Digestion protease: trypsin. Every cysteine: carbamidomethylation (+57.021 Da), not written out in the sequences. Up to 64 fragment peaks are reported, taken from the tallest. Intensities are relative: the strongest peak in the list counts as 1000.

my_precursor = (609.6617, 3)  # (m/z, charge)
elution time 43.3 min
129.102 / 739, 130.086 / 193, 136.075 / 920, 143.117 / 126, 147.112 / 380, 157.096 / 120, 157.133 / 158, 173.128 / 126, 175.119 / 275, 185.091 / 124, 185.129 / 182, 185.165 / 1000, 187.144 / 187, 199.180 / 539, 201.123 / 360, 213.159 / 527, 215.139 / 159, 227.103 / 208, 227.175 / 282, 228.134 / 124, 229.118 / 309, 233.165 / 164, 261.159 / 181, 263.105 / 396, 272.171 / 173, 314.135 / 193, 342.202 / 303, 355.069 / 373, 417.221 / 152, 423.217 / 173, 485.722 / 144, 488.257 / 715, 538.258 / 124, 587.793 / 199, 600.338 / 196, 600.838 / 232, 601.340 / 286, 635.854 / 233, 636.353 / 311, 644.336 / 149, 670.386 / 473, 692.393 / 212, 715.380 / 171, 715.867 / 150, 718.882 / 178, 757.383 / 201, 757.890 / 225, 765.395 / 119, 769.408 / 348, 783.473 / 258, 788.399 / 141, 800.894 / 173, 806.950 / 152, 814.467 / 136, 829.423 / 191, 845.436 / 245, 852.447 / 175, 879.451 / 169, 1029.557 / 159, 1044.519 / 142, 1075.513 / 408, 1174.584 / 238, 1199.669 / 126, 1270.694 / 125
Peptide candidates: {"ILSPEIVGTEHYEIAR": "high"}
Molecular formula: C82H131N21O26
Theoretical neutral mass: 1825.9574 Da
Share of listed intensity explained: 26%
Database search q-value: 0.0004
Measured neutral mass: 1825.963 Da
Order not shown by the fragments: P4-E5, G8-E10, H11-A15
Matched peaks: {"Imm-Y": 136.075, "y1": 175.119, "a2": 199.180, "b2": 227.175, "SPE internal": 314.135, "EIV internal": 342.202, "y9 2+": 538.258, "y10 2+": 587.793, "y11 2+": 644.336, "y13 2+": 757.383, "y13 2+ iso1": 757.890, "y6": 788.399, "y14 2+": 800.894, "y9": 1075.513, "y10": 1174.584}